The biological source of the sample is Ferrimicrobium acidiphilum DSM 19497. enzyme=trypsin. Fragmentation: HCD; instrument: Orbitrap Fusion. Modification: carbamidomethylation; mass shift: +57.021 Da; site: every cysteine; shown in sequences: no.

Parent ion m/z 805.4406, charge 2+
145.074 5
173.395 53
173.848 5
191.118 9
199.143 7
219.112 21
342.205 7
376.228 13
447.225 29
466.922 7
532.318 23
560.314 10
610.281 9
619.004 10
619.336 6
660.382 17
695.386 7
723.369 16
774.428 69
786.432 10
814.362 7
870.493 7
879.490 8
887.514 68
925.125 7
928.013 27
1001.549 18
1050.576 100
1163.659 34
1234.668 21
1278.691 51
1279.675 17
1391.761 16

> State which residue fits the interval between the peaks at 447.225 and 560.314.
They sit 113.089 apart, and that matches leucine or isoleucine (L/I) (residue mass 113.084).

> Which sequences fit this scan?
- FALDLYINQRPFL, probability 99%

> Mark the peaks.
191.118: a2
219.112: b2
342.205: internal LDL
376.228: y3
447.225: b4
532.318: y4
560.314: b5
660.382: y5
723.369: b6
774.428: y6
870.493: y7-NH3
887.514: y7
1050.576: y8
1163.659: y9
1234.668: b10
1278.691: y10
1391.761: y11

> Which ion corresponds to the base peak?
At m/z 1050.576: y8, corresponding to the last 8 residues (YINQRPFL), charge 1+.

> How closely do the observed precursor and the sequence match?
Against the calculated m/z of 805.4405, the error is +0.1 ppm.